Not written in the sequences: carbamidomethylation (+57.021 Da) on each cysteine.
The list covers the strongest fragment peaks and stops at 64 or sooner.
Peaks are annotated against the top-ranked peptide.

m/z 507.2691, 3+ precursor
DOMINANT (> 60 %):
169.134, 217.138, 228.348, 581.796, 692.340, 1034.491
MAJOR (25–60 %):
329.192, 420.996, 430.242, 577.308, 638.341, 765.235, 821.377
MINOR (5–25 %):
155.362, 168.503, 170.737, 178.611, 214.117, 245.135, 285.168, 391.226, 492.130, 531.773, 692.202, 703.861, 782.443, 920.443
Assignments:
| m/z | ion |
|---|---|
| 214.117 | int. NV |
| 217.138 | a2 |
| 245.135 | b2 |
| 329.192 | y3 |
| 430.242 | y4 |
| 577.308 | y5 |
| 581.796 | y10^2 |
| 638.341 | y11^2 |
| 692.340 | y6 |
| 703.861 | y12^2 |
| 821.377 | y7 |
| 920.443 | y8 |
| 1034.491 | y9 |
Top hit: IMLKNVEDFTGPR [high, 99%]
Mods: none
Chemical formula: C67H110N18O20S
Calculated monoisotopic mass: 1518.7864 Da
Error: -0.6 ppm
Share of listed intensity explained: 60%
Cleavages seen: 10 of 12
Protein: Signal peptidase complex subunit 3 (Spcs3, Q6ZWQ7)
Position in protein: 46-58
Stretches of unproven order: G11-R13

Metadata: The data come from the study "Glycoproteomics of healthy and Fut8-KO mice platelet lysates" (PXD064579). This sample is of Mus musculus origin. Protease for the digest: trypsin. Peptides were fragmented with HCD and the spectra were recorded on Orbitrap Exploris 480.